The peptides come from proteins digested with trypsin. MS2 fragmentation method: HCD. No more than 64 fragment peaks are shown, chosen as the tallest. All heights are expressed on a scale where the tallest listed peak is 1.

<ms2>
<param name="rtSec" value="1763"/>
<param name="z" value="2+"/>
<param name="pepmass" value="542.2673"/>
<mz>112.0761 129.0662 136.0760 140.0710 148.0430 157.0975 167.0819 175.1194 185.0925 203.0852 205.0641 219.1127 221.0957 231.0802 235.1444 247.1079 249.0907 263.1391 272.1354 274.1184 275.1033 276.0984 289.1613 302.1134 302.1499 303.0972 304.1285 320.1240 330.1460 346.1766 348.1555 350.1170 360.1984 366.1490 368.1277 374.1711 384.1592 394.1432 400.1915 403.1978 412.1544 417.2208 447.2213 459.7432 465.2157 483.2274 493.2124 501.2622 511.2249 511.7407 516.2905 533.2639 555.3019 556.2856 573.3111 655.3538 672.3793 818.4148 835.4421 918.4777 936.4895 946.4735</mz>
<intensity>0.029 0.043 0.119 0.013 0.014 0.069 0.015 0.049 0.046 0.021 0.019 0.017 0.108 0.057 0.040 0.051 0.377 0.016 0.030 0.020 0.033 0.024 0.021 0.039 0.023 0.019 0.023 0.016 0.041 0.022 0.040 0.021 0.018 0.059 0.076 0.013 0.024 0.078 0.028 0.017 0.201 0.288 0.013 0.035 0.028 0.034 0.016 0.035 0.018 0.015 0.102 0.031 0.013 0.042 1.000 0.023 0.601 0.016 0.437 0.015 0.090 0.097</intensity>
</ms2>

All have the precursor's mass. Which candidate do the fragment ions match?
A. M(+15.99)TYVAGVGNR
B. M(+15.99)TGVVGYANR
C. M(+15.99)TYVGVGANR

Candidate C, M(+15.99)TYVGVGANR.

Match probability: 0.99
Annotated peaks:
175.1194: y1
289.1613: y2
360.1984: y3
417.2208: y4
516.2905: y5
573.3111: y6
672.3793: y7
835.4421: y8
936.4895: y9
249.0907: b2
412.1544: b3
511.2249: b4
272.1354: y2-NH3
400.1915: y4-NH3
556.2856: y6-NH3
655.3538: y7-NH3
818.4148: y8-NH3
918.4777: y9-H2O
459.7432: y9-H2O++
185.0925: b2-CH4SO
231.0802: b2-H2O
348.1555: b3-CH4SO
394.1432: b3-H2O
447.2213: b4-CH4SO
493.2124: b4-H2O
221.0957: a2
384.1592: a3
483.2274: a4
533.2639: parent-H2O++
129.0662: int. GA
157.0975: int. VG
235.1444: int. YV-CO
263.1391: int. YV
136.0760: imm Y